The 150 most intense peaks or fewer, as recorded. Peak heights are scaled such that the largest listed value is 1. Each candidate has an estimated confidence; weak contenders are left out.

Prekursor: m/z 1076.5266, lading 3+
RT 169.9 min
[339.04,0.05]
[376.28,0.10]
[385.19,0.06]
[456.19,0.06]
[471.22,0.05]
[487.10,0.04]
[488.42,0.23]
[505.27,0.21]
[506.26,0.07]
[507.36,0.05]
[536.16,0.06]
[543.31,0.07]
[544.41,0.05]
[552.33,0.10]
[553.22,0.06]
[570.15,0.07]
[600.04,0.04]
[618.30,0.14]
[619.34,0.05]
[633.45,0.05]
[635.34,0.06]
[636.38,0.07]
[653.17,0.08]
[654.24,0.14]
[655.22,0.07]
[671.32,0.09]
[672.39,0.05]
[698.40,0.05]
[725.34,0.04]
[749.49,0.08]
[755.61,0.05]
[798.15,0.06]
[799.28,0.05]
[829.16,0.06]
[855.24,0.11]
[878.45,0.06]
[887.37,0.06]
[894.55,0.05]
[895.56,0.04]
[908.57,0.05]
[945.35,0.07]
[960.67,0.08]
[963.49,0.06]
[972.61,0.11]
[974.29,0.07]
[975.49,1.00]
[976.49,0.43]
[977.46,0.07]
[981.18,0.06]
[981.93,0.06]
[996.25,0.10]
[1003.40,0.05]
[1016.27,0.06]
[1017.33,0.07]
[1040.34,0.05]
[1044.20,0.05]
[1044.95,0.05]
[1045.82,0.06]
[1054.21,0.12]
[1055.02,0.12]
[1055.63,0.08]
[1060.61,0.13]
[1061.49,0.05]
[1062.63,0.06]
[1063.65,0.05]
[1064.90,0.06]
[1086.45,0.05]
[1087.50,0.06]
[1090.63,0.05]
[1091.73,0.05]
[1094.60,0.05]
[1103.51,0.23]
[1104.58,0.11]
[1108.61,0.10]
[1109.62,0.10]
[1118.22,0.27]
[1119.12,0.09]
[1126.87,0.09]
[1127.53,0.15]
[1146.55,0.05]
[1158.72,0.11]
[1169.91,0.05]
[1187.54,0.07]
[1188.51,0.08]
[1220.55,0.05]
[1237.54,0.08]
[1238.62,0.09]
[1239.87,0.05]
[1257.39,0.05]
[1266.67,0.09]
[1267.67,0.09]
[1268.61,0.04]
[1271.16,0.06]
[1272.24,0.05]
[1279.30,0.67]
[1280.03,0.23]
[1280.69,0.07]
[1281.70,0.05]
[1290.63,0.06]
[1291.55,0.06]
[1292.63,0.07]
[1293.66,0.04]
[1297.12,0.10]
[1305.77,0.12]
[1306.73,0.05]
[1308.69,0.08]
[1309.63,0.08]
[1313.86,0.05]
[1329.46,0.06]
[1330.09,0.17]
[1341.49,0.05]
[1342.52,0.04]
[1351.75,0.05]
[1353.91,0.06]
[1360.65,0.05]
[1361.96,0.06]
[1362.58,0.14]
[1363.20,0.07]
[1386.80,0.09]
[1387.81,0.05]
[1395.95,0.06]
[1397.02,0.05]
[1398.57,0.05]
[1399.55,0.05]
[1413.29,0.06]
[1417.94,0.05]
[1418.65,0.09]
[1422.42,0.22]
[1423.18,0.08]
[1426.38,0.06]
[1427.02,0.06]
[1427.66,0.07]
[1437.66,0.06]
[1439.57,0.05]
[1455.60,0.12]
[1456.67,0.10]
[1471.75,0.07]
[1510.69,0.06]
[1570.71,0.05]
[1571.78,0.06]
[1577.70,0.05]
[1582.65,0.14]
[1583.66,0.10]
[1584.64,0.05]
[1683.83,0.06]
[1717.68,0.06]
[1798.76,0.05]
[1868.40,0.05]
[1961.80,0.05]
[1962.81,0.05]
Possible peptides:
* VSVVANTPSGPVEAFDFDEYQPEMLEK[TMT6plex] | 99%
Modifications: a TMT 6/10/11-plex tag on K27 | Molecular formula: C142[13C]4H220N31[15N]O48S | Theoretical neutral mass: 3226.5583 Da | Matched intensity: 53% | Backbone bonds with an ion: 21 of 26 | Protein match: Collagen alpha-3(VI) chain (COL6A3, P12111) | Position in protein: 1887-1913 | Species: Homo sapiens | Observed mass: 3226.558 Da | Residues whose order the peaks leave open: V1-V3, P8-S9, P11-V12, D18-E19
Ions assigned:
- 376.28: y_1
- 505.27: y_2
- 618.30: y_3
- 749.49: y_4
- 878.45: y_5
- 975.49: y_6
- 488.42: y_6^2
- 1103.51: y_7
- 1266.67: y_8
- 1510.69: y_10
- 996.25: y_14^2
- 1060.61: y_15^2
- 1158.72: y_17^2
- 1279.30: y_20^2
- 1330.09: y_21^2
- 1386.80: y_22^2
- 1422.42: y_23^2
- 1471.75: y_24^2
- 385.19: b_4
- 456.19: b_5
- 570.15: b_6
- 671.32: b_7
- 855.24: b_9
- 1108.61: b_12
- 1237.54: b_13
- 1308.69: b_14
- 1455.60: b_15
- 1570.71: b_16
- 1717.68: b_17
- 1961.80: b_19
- 1126.87: b_21^2
- 1305.77: b_24^2
- 1362.58: b_25^2
- 1086.45: y_7-NH3
- 654.24: b_7-NH3
- 1290.63: b_14-H2O
- 1437.66: b_15-H2O
- 972.61: b_19-H2O^2
- 1054.21: b_20-H2O^2
- 1118.22: b_21-H2O^2
- 552.33: y_7^2 or b_6-H2O
- 506.26: y_2 isotope
- 655.22: b_7-NH3 isotope
- 976.49: y_6 isotope
- 1104.58: y_7 isotope
- 1267.67: y_8 isotope
- 1309.63: b_14 isotope
- 1456.67: b_15 isotope
- 1571.78: b_16 isotope
- 1962.81: b_19 isotope

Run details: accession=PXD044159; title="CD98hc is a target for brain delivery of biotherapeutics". Taxonomy: Homo sapiens. Peptides were produced with trypsin as the protease. Instrument = Orbitrap Fusion; fragmentation = CID. Fragment masses are of low resolution, good to about 0.5 m/z.